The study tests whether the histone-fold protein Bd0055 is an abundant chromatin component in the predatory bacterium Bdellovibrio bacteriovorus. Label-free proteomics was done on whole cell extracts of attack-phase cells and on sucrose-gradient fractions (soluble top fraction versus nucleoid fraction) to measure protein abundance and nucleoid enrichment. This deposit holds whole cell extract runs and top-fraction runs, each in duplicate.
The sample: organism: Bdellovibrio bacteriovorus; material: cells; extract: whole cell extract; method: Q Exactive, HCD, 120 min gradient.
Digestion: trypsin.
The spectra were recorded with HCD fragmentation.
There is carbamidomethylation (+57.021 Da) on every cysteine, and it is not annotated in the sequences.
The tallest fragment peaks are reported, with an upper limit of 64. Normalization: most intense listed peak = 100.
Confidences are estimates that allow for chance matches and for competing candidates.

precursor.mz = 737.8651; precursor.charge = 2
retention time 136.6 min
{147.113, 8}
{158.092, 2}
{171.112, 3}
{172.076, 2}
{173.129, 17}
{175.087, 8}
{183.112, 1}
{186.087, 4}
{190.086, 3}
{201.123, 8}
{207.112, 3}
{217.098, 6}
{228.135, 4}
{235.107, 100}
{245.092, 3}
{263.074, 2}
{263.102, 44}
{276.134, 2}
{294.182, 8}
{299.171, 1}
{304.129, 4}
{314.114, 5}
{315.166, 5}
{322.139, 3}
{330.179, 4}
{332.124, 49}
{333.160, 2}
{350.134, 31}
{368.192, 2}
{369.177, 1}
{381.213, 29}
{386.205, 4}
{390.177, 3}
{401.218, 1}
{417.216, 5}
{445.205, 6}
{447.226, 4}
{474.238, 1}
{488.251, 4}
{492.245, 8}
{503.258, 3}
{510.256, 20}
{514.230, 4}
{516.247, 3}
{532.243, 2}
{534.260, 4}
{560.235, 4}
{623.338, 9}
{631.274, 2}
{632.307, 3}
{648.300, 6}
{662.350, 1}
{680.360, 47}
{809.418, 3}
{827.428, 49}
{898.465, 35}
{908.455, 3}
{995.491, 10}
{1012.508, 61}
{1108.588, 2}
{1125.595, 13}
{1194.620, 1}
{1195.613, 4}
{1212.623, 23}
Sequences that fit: {"DFSLNAFGLESFK": 0.99}
PTMs: none
Molecular formula: C69H99N15O21
Calculated monoisotopic mass: 1473.7140 Da
Intensity explained: 89%
Bond coverage: 11 of 12
Protein: Fused isobutyryl-CoA mutase (icmF, Q6MLZ8)
Organism: Bdellovibrio bacteriovorus
Order not shown by the fragments: D1-F2
Ion assignments:
147.113  y1
158.092  NA-CO internal
171.112  GL internal
173.129  SL-CO internal
183.112  SL-H2O internal
186.087  NA internal
201.123  SL internal
228.135  LN internal
235.107  a2
245.092  b2-H2O
263.102  b2
276.134  AFG internal
294.182  y2
299.171  LNA internal
315.166  SLN internal
322.139  a3
332.124  b3-H2O
350.134  b3
381.213  y3
386.205  SLNA internal
390.177  NAFG internal
445.205  b4-H2O
447.226  FGLE internal
492.245  y4-H2O
510.256  y4
560.235  b5-NH3
623.338  y5
631.274  b6-NH3
648.300  b6
662.350  y6-H2O
680.360  y6
809.418  y7-H2O
827.428  y7
898.465  y8
995.491  y9-NH3
1012.508  y9
1125.595  y10
1194.620  y11-H2O
1212.623  y11